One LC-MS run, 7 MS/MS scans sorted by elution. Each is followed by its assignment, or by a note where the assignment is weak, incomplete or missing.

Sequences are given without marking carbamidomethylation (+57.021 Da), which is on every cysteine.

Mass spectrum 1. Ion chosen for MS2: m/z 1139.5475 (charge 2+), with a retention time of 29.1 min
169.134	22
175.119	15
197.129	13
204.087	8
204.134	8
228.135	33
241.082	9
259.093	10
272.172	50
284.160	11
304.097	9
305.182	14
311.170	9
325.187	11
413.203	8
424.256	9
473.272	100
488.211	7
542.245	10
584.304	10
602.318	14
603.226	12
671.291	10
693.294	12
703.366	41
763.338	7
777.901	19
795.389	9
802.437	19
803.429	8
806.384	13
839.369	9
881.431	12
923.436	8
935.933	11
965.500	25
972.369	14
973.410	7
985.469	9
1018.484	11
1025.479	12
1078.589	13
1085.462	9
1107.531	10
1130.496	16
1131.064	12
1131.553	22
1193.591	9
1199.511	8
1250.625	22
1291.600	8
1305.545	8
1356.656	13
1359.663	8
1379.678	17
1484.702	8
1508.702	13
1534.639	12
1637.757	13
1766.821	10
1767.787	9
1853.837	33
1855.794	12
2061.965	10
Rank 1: INPVSEEEEGDIYVTEPATGK at M+1
Certainty: confident
Theoretical neutral mass: 2276.0696 Da | From protein: Aldehyde dehydrogenase domain-containing protein (pdam_00007016, A0A3M6UUU3) | Protein positions: 44-64
Annotation: {"internal PV-CO": 169.134, "internal PV": 197.129, "y2": 204.134, "b2": 228.135, "internal EE-H2O": 241.082, "internal EE": 259.093, "internal PVS": 284.160, "y3": 305.182, "internal NPV": 311.170, "b3": 325.187, "internal PVSE": 413.203, "b4": 424.256, "y5": 473.272, "internal PVSEE": 542.245, "y6-H2O": 584.304, "y6": 602.318, "internal PVSEEE": 671.291, "y7": 703.366, "y8": 802.437, "y9": 965.500, "y19++": 1025.479, "y10": 1078.589, "y11": 1193.591, "b11": 1199.511, "y12": 1250.625, "y13": 1379.678, "y14": 1508.702, "y15": 1637.757, "y16": 1766.821, "y17": 1853.837}

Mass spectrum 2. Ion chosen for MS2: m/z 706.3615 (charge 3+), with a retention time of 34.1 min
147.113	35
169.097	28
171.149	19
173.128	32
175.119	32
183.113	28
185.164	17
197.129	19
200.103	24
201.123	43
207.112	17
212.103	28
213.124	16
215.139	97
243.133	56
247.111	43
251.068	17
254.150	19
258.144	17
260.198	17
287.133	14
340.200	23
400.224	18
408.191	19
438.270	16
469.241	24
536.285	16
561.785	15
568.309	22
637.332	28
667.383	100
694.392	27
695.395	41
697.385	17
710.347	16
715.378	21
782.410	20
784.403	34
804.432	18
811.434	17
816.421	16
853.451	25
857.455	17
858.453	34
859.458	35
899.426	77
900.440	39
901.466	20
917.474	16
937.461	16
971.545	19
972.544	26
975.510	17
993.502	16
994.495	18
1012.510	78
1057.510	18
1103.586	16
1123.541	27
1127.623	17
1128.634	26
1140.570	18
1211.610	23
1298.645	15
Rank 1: LEPN(deam)KEVFTGM(ox)ADPFYIK at M+1
Certainty: tentative
Alternative assignments: LEPNKEVFTGM(ox)ADPFYIK at M+2 [doubtful]
The 1 Da shift has two readings: isotope or deamidation.
Annotation (best match): {"y1": 147.113, "a2": 215.139, "b2": 243.133, "y2": 260.198, "internal PFY": 408.191, "y5": 667.383, "y6": 782.410, "b7": 811.434, "y7": 853.451, "y16++": 937.461, "y9-CH4SO": 993.502, "y9": 1057.510}

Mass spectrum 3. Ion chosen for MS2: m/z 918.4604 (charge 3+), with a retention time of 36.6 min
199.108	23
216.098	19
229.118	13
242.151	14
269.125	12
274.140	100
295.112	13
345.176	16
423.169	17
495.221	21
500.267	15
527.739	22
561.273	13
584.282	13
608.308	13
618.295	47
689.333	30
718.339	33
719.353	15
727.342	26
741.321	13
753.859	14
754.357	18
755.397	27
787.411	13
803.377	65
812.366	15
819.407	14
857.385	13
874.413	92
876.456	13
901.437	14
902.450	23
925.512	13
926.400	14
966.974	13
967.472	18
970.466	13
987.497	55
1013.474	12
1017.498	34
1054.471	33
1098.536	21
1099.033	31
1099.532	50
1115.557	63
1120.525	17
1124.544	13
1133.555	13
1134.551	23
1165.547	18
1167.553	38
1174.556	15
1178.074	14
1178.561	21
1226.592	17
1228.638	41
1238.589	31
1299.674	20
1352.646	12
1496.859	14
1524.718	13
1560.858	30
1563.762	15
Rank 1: AGAFEHQANQIANTAIQLANAGGNTNR at M+1
Certainty: confident
Theoretical neutral mass: 2751.3437 Da
Annotation: {"internal NT": 216.098, "internal QI": 242.151, "b10++": 527.739, "y5": 561.273, "b11++": 584.282, "y6": 618.295, "y7": 689.333, "b14-H2O++": 718.339, "b14++": 727.342, "b15-H2O++": 753.859, "b15-NH3++": 754.357, "y8": 803.377, "b8": 812.366, "b16++": 819.407, "y9-NH3": 857.385, "y9": 874.413, "b19-NH3++": 966.974, "b19-NH3++ iso1": 967.472, "y10-NH3": 970.466, "y10": 987.497, "b10": 1054.471, "y11-NH3": 1098.536, "y11-NH3 iso1": 1099.532, "y11": 1115.557, "b11": 1167.553, "y12": 1228.638, "b12": 1238.589, "y13": 1299.674, "b13": 1352.646, "b15": 1524.718}

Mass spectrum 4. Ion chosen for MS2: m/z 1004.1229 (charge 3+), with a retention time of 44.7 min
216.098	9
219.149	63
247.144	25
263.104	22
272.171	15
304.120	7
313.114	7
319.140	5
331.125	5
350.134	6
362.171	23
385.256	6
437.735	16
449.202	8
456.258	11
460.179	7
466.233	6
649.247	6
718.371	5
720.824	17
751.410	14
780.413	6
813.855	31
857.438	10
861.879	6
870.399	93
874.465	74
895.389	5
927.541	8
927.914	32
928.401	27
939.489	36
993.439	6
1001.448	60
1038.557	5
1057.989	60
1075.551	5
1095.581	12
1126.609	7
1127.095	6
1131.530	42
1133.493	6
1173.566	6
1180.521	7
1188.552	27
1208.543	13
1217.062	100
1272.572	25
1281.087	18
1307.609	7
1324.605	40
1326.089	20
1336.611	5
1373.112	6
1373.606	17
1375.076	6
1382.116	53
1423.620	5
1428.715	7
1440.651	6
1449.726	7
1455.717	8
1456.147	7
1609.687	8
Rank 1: VFDSQGNFLFDIGESGFCDGQFNRPR at M+1
Certainty: confident
Theoretical neutral mass: 3008.3512 Da
Annotation: {"internal SQ": 216.098, "a2": 219.149, "b2": 247.144, "internal FD": 263.104, "y2": 272.171, "internal DSQ-H2O": 313.114, "internal GNF": 319.140, "internal DSQ": 331.125, "internal FDS": 350.134, "b3": 362.171, "y7++": 437.735, "b4": 449.202, "y12++": 720.824, "y14++": 813.855, "y7-NH3": 857.438, "y15-NH3++": 861.879, "y15++": 870.399, "y7": 874.465, "b8": 895.389, "y16++": 927.914, "y17++": 1001.448, "y18++": 1057.989, "y19++": 1131.530, "y20++": 1188.552, "y21-NH3++": 1208.543, "y21++": 1217.062, "y22-NH3++": 1272.572, "y22++": 1281.087, "y23++": 1324.605, "y24-H2O++": 1373.112, "y24-NH3++": 1373.606, "y24++": 1382.116, "y12-NH3": 1423.620, "y14-NH3": 1609.687}

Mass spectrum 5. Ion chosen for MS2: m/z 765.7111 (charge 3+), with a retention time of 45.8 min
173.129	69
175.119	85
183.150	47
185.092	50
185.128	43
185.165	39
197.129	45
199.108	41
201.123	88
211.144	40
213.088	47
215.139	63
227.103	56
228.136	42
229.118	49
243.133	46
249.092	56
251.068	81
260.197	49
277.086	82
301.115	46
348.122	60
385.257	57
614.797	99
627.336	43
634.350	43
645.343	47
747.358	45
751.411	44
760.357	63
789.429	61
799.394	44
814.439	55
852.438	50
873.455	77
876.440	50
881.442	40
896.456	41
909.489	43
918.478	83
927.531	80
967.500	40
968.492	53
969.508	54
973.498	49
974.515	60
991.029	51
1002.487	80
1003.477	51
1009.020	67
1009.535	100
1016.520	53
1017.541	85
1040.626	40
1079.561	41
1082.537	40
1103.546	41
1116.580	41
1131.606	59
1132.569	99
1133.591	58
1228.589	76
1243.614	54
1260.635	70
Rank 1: M(ox)EAEISDLKQDVEDLETALK at M+2
Certainty: confident
Theoretical neutral mass: 2292.1043 Da | From protein: Myosin motor domain-containing protein (pdam_00004233, A0A3M6UH47) | Protein positions: 929-948
Annotation: {"b2-CH4SO": 213.088, "a2": 249.092, "y2": 260.197, "b2": 277.086, "b3": 348.122, "y13++": 751.411, "y7": 789.429, "y15++": 852.438, "y8": 918.478, "y17++": 973.498, "y18++": 1009.020, "y9": 1017.541, "y10": 1132.569, "y11-NH3": 1243.614, "y11": 1260.635}

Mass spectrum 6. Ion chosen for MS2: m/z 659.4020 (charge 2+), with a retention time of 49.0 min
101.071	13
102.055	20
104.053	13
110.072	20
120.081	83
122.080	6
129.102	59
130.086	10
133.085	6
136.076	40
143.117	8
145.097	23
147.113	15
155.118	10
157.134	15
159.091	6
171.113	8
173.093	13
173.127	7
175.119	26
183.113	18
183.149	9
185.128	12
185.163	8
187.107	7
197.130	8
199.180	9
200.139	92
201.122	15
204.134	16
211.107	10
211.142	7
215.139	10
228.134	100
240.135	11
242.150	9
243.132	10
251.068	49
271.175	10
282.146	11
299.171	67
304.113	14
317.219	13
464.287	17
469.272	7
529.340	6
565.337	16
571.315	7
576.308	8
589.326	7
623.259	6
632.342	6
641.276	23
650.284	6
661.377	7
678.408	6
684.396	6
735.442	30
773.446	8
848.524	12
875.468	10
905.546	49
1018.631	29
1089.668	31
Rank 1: NLALGLGLTFLGK at M+1
Certainty: confident
Theoretical neutral mass: 1315.7864 Da
Annotation: {"imm(F)": 120.081, "y1-H2O": 129.102, "y1-NH3": 130.086, "internal LG-CO": 143.117, "y1": 147.113, "internal LA-CO": 157.134, "internal LG": 171.113, "internal LA": 185.128, "y2-NH3": 187.107, "internal LT-H2O": 197.130, "a2": 200.139, "y2": 204.134, "b2-NH3": 211.107, "internal LT": 215.139, "b2": 228.134, "internal ALG": 242.150, "a3": 271.175, "b3-NH3": 282.146, "b3": 299.171, "y3": 317.219, "y4": 464.287, "b5": 469.272, "y5": 565.337, "y7": 735.442, "y8": 848.524, "y9": 905.546, "y10": 1018.631, "y11": 1089.668}

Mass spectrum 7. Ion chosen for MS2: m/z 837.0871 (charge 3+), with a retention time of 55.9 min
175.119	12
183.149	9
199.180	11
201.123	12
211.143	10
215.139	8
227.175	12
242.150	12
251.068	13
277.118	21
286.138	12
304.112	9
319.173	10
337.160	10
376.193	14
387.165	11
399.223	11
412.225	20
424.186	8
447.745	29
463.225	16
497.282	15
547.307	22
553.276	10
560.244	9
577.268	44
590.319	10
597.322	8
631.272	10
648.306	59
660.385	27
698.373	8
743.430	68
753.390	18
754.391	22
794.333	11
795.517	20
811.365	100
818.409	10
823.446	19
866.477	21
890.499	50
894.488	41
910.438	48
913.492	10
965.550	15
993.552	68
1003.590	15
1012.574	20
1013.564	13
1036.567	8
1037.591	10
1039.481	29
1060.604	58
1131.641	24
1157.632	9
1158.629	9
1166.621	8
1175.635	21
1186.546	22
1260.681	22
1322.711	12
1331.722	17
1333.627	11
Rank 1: LLTGLAQDTVYFFEVYANSGSGR at M+1
Certainty: confident
Theoretical neutral mass: 2507.2333 Da | From protein: Sortilin-related receptor (PMEA_00004050, A0AAU9WHT0) | Protein positions: 1455-1477
Annotation: {"y1": 175.119, "a2": 199.180, "b2": 227.175, "internal GLA": 242.150, "y3": 319.173, "y4": 376.193, "internal FFE": 424.186, "y5": 463.225, "y6-NH3": 560.244, "y6": 577.268, "y7-NH3": 631.272, "y7": 648.306, "y8-NH3": 794.333, "y8": 811.365, "y9": 910.438, "b9": 913.492, "b10": 1012.574, "y10": 1039.481, "b11-H2O": 1157.632, "b11-H2O iso1": 1158.629, "b11": 1175.635, "y11": 1186.546, "b12": 1322.711, "y12": 1333.627}

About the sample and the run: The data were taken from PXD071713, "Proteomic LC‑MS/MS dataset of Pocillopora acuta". Organism: Pocillopora acuta. The study asks which coral proteins change at the onset of metamorphosis, from swimming planula to the metamorphosis-committed settler (stage 4). Pools of larvae from distinct brooding Pocillopora acuta parent colonies were sampled at both stages to consider maternal carry-over effects. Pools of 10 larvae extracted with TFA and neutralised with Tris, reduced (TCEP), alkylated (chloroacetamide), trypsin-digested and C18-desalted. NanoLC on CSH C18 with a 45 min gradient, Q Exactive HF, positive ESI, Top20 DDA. The peptides result from digestion with trypsin. Spectra were acquired by HCD fragmentation; the instrument was Q Exactive HF.